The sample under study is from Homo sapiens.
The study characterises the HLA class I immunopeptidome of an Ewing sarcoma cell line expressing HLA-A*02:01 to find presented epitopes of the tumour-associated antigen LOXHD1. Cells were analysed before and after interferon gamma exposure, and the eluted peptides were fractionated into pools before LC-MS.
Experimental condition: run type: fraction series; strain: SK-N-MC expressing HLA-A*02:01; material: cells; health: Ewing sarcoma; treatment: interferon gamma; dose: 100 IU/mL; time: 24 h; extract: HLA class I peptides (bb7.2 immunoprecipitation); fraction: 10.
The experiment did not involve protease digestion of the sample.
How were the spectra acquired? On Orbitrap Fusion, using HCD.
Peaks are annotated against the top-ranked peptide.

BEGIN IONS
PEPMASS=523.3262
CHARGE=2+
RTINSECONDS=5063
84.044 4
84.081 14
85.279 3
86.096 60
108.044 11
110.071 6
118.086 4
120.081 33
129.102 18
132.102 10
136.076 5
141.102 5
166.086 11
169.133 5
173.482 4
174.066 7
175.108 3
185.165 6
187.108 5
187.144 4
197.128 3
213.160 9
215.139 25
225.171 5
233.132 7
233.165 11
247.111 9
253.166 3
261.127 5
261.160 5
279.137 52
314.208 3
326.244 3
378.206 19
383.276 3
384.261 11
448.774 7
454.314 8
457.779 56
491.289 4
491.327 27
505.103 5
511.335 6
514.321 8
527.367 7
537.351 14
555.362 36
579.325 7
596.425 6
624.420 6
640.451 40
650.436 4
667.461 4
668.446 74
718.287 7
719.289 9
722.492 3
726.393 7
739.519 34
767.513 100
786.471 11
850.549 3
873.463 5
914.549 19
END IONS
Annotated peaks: 86.096: imm L/I, 132.102: y1, 185.165: IV-CO internal, 213.160: IV internal, 215.139: y2-CH4SO, 247.111: VM[+15.9949] internal, 253.166: b2-NH3, 261.127: y2-H2O, 279.137: y2, 314.208: y3-CH4SO, 378.206: y3, 383.276: b3, 384.261: b7^2+, 448.774: b8-H2O^2+, 454.314: b4, 457.779: b8^2+, 491.289: y4, 491.327: precursor-CH4SO^2+, 514.321: precursor-H2O^2+, 527.367: a5, 537.351: b5-H2O, 555.362: b5, 640.451: a6, 650.436: b6-H2O, 668.446: b6, 739.519: a7, 767.513: b7, 850.549: b8-CH4SO, 914.549: b8
ID: RLLATIVM[+15.9949]L (confidence 99%)
Mods: oxidation on M8
Formula: C47H88N12O12S
Theoretical neutral mass: 1044.6365 Da
Precursor mass error: +1.3 ppm
Matched intensity: 72%
Backbone bonds with an ion: 6 of 8
Protein match: Vesicle transport protein SFT2A (SFT2D1, Q8WV19)
Protein positions: 97-105
Residues whose order the peaks leave open: R1-L3